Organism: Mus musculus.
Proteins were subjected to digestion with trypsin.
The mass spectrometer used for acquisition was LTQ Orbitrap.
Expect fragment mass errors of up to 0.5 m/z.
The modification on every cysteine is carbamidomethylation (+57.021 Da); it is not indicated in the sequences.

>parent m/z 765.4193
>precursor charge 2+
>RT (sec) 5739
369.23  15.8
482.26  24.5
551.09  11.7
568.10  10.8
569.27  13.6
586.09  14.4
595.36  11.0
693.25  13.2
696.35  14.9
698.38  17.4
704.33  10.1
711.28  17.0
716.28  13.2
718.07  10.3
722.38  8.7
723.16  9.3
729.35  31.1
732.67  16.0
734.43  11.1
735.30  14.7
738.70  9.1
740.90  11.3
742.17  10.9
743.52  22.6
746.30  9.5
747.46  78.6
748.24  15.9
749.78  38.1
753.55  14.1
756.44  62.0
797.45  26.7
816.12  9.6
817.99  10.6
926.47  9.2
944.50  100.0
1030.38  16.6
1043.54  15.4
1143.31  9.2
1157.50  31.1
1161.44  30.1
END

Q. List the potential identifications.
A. GTDVNVFTTILTSR[Label:13C(6)] [almost certain]

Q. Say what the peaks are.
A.
369.23 → y_3
482.26 → y_4
595.36 → y_5
696.35 → y_6
797.45 → y_7
944.50 → y_8
1043.54 → y_9
1157.50 → y_10
586.09 → b_6
1161.44 → b_11
926.47 → y_8-H2O
569.27 → b_6-NH3
716.28 → b_7-NH3
1030.38 → b_10-H2O
756.44 → precursor-H2O++

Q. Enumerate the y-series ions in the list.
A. y3, y4, y5, y6, y7, y8, y9 and y10.

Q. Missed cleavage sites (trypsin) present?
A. Count: 0.